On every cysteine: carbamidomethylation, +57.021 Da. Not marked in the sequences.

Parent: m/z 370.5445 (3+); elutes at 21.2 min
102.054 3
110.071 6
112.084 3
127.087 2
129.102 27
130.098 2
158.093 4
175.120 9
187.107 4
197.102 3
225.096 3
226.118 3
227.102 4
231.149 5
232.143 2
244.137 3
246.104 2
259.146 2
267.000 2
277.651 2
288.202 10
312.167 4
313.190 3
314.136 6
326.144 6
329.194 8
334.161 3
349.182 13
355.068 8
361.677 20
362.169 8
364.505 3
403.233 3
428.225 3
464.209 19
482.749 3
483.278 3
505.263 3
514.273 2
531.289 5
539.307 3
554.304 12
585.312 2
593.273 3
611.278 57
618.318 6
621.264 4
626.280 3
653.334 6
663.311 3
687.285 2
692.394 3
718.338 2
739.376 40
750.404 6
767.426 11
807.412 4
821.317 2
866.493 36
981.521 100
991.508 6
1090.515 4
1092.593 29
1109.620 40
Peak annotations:
y1 +R	175.12
y2 +G	232.14
y3 +P	329.19
y5 +PQ	554.30
y5++	277.65
y7 +GR	767.43
y8 +V	866.49
y9 +D	981.52
y1-NH3	158.09
y3-NH3	312.17
y7-NH3	750.40
y9-NH3++	482.75
b2-H2O	226.12
b2-NH3	227.10
precursor	1109.62
int DVGR	428.23
Candidates:
- KDVGRPQPGR	very high, 99%
Modified residues: none
Calculated monoisotopic mass: 1108.6101 Da
Error: +1.4 ppm
Explained intensity: 41%
Cleavages seen: 7 of 9
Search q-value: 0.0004
Taxon: Homo sapiens
Neutral mass: 1108.612 Da
Residues the ladder does not order: G4-R5, P6-Q7

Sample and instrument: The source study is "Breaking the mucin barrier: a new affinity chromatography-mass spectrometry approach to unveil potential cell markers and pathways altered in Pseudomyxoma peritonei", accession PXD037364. The study covers Homo sapiens and Trypanosoma cruzi cruzi. Protease: trypsin. The data come from TripleTOF 6600.